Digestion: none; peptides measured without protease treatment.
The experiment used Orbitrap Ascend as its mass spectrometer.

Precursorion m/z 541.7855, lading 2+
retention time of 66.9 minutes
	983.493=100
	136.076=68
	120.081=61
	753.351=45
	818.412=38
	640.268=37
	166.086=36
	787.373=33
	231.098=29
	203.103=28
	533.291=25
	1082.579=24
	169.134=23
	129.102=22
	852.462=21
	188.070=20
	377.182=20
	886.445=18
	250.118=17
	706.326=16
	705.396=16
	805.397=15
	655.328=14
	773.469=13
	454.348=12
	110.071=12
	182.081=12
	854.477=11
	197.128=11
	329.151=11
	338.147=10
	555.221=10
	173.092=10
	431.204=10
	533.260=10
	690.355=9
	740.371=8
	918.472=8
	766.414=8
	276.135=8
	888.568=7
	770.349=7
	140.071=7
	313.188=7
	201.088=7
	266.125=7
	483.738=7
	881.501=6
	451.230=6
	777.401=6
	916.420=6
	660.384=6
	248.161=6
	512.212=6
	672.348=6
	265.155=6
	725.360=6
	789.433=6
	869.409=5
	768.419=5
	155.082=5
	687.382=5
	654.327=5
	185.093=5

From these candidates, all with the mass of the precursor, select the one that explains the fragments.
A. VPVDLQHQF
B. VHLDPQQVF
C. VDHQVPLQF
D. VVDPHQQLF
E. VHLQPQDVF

Answer: A
Totals of matched b and y ions: 8 for A, 5 for B, 3 for C, 3 for D and 4 for E.

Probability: 0.99
What each peak is:
imm. H: 110.07
imm. F: 120.08
y(1): 166.09
a(2): 169.13
b(2): 197.13
y(2)-18: 276.14
y(3): 431.20
y(8)-17^2: 483.74
y(5)-17: 655.33
y(5): 672.35
internal PVDLQH: 690.36
y(6)-17: 770.35
y(6): 787.37
b(7): 789.43
y(7)-17: 869.41
y(7): 886.45
y(8): 983.49